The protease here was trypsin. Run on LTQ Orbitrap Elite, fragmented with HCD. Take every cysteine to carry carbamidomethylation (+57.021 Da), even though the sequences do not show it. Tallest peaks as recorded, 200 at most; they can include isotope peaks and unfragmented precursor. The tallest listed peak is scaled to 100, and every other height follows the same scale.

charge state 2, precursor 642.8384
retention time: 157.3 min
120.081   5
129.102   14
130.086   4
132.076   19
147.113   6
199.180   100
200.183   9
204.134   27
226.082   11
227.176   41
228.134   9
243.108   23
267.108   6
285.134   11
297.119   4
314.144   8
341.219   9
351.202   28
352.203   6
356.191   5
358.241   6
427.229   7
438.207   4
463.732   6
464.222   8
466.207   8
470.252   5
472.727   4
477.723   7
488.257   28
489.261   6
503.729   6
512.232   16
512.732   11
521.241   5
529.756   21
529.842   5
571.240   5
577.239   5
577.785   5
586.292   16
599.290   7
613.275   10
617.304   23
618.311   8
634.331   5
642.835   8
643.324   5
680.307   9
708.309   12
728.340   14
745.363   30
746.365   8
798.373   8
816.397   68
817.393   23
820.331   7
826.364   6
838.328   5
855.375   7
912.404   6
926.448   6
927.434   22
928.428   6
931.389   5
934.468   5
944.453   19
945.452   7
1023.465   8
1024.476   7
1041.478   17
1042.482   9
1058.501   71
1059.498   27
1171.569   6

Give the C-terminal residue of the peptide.
Residue: lysine (K).

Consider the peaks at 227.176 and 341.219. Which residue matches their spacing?
Here the gap is 114.043, a match for asparagine (N) with its residue mass of 114.043.

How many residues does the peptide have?
Length: 11 residues.

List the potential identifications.
1) LLNQAQEHFGK: 0.99

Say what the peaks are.
* 199.180 = a2
* 1058.501 = y9
* 816.397 = y7
* 227.176 = b2
* 745.363 = y6
* 488.257 = y4
* 351.202 = y3
* 204.134 = y2
* 1059.498 = y9 iso1
* 817.393 = y7 iso1
* 243.108 = internal NQ
* 617.304 = y5
* 927.434 = y8-NH3
* 529.756 = y9 2+
* 944.453 = y8
* 1041.478 = y9-NH3
* 586.292 = y10 2+
* 728.340 = y6-NH3
* 129.102 = y1-H2O
* 285.134 = internal HF
* 341.219 = b3
* 1042.482 = y9-NH3 iso1
* 228.134 = internal LN
* 200.183 = a2 iso1
* 466.207 = internal AQEH
* 618.311 = y5 iso1
* 746.365 = y6 iso1
* 314.144 = internal NQA
* 642.835 = p 2+
* 464.222 = y8-NH3 2+
* 798.373 = y7-H2O
* 599.290 = y5-H2O
* 427.229 = internal LNQA
* 945.452 = y8 iso1
* 926.448 = y8-H2O
* 463.732 = y8-H2O 2+
* 147.113 = y1
* 1171.569 = y10
* 352.203 = y3 iso1
* 489.261 = y4 iso1
* 267.108 = internal EH
* 577.785 = y10-NH3 2+
* 634.331 = p-NH3 2+
* 120.081 = imm(F)
* 521.241 = y9-NH3 2+
* 470.252 = y4-H2O
* 356.191 = internal LNQ
* 934.468 = b8
* 130.086 = y1-NH3
* 472.727 = y8 2+